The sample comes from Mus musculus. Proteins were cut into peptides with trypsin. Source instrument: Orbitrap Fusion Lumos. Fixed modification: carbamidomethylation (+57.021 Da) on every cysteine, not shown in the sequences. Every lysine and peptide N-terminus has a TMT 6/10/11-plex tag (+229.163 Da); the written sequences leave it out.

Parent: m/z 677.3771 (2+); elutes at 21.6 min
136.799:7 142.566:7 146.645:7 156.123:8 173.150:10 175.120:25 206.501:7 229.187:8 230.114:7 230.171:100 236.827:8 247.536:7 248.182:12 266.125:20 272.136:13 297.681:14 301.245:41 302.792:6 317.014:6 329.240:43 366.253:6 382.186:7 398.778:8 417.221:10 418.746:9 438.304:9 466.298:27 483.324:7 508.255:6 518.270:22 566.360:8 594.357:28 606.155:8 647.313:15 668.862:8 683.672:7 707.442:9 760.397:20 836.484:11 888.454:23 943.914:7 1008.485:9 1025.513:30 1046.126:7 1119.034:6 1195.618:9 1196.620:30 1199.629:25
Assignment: VHQLETQNR, near certain, 99%
PTMs: only the fixed ones; Chemical formula: C54[13C]4H97N18[15N]O18; Error: +2.4 ppm; Share of listed intensity explained: 68%; From protein: Alpha-internexin (Ina, P46660); Location: 112-120; Species: Mus musculus; Measured neutral mass: 1352.740 Da
Peaks accounted for: 230.171 tag ion; 329.240 b1; 301.245 a1; 1025.513 y8; 594.357 b3; 466.298 b2; 175.120 y1; 888.454 y7; 518.270 y4; 760.397 y6; 266.125 HQ internal; 647.313 y5; 272.136 y2-NH3; 836.484 b5; 417.221 y3; 418.746 b5++; 707.442 b4; 438.304 a2; 1008.485 y8-NH3; 566.360 a3; 668.862 parent-NH3++; 230.114 TQ internal; 508.255 HQLE internal